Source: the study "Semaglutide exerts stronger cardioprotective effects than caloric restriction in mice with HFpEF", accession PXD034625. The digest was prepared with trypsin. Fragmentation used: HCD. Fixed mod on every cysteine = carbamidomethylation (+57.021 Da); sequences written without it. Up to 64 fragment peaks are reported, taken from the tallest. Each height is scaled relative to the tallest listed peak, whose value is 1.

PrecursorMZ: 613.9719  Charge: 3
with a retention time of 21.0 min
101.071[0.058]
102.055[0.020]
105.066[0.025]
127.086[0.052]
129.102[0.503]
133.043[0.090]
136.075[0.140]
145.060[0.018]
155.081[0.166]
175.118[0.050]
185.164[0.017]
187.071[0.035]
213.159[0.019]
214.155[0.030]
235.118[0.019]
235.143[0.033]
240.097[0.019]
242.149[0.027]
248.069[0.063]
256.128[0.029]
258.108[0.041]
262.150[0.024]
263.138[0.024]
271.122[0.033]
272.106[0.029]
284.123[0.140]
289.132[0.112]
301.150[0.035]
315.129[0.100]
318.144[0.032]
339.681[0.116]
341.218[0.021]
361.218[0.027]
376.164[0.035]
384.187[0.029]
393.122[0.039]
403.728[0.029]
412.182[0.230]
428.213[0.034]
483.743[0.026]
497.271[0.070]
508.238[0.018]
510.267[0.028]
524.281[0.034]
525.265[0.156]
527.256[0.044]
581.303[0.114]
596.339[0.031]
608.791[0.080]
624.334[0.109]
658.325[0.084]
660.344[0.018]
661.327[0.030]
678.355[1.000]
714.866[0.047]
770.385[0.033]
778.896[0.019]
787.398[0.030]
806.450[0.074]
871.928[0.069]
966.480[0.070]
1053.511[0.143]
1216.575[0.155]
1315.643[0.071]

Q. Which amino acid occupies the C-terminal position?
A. R, that is, arginine.

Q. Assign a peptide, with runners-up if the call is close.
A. {"PGEQIVYSCKPGYVSR": "99%"}

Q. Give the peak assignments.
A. {"678.355": "y6+", "412.182": "b4+", "155.081": "b2+", "525.265": "b5+", "1216.575": "y10+", "1053.511": "y9+", "284.123": "b3+", "136.075": "Y immonium", "339.681": "y6++", "581.303": "y5+", "289.132": "int(CK)", "624.334": "b6+", "315.129": "int(GEQ)", "133.043": "C(cam) immonium", "658.325": "y11++", "608.791": "y10++", "806.450": "y7+", "1315.643": "y11+", "497.271": "a5+", "966.480": "y8+", "871.928": "y15++", "248.069": "int(SC)", "101.071": "Q immonium", "127.086": "a2+", "175.118": "y1+", "714.866": "y12++", "527.256": "y9++", "258.108": "int(EQ)", "376.164": "int(SCK)", "187.071": "int(GE)", "428.213": "int(GEQI)", "524.281": "y4+", "235.143": "int(VY-CO)", "318.144": "int(PGY)", "596.339": "a6+", "661.327": "y6-NH3+", "214.155": "int(QI-CO)", "787.398": "b7+", "403.728": "y7++", "256.128": "a3+", "384.187": "a4+", "242.149": "int(QI)", "361.218": "y3+", "483.743": "y8++", "263.138": "int(VY)", "262.150": "y2+", "341.218": "int(QIV)", "102.055": "E immonium", "240.097": "int(EQ-H2O)", "778.896": "y13++", "213.159": "int(IV)", "660.344": "y6-H2O+", "508.238": "b5-NH3+", "185.164": "int(IV-CO)"}

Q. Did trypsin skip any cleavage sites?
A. Missed sites: 0.

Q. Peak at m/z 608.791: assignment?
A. m/z 608.791 represents y10++, namely the last 10 residues (YSCKPGYVSR), charge 2+.

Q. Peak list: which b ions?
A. b2, b3, b4, b5, b6 and b7.